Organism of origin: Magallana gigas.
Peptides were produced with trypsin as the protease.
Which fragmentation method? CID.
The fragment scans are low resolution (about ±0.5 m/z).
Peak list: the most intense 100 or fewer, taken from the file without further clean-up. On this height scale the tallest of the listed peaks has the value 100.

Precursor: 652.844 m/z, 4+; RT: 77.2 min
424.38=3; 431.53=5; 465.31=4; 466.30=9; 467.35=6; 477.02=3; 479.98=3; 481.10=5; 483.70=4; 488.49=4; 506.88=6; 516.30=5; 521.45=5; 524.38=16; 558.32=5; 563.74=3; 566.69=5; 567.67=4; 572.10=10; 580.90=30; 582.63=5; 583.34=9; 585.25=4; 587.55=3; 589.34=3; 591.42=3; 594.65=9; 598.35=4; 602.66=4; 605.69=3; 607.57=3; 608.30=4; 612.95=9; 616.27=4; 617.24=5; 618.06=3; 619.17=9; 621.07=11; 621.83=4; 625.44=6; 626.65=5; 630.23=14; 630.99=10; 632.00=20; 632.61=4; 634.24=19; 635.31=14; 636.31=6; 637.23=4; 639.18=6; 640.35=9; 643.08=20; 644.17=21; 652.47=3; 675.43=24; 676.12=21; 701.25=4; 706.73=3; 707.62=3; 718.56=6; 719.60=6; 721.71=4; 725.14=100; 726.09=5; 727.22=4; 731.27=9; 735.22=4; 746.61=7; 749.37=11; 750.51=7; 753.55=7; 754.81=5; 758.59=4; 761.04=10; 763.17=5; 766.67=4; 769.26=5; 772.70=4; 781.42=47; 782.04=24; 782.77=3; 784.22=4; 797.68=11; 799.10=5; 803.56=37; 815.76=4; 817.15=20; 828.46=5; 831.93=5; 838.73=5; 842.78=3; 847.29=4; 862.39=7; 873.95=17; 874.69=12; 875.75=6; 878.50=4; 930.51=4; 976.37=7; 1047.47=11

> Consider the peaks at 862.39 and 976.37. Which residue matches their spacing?
Spacing 113.98 -> asparagine (N), residue mass 114.04.

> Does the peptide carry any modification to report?
No modification to report.

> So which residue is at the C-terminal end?
Lysine (K).

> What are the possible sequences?
SLQTDGFLNAIVSEVESGFPKLEK
Assignment confidence: 99%

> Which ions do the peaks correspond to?
| m/z | ion |
|---|---|
| 580.90 | b11++ |
| 630.23 | b12++ |
| 632.00 | y11++ |
| 675.43 | y12++ |
| 725.14 | y13++ |
| 731.27 | b7-H2O |
| 749.37 | b7 |
| 781.42 | y14++ |
| 803.56 | y22+++ |
| 817.15 | y15++ |
| 862.39 | b8 |
| 873.95 | y16++ |
| 976.37 | b9 |
| 1047.47 | b10 |

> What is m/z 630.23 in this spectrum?
m/z 630.23 is due to b12++, that is, the first 12 residues (SLQTDGFLNAIV), charge 2+.

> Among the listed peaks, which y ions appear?
y11, y12, y13, y14, y15, y16 and y22.

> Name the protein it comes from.
GMP synthase (glutamine-hydrolyzing) (CGI_10025128, K1R7T0), residues 757 to 780; it is shared, with other genes numbering 2.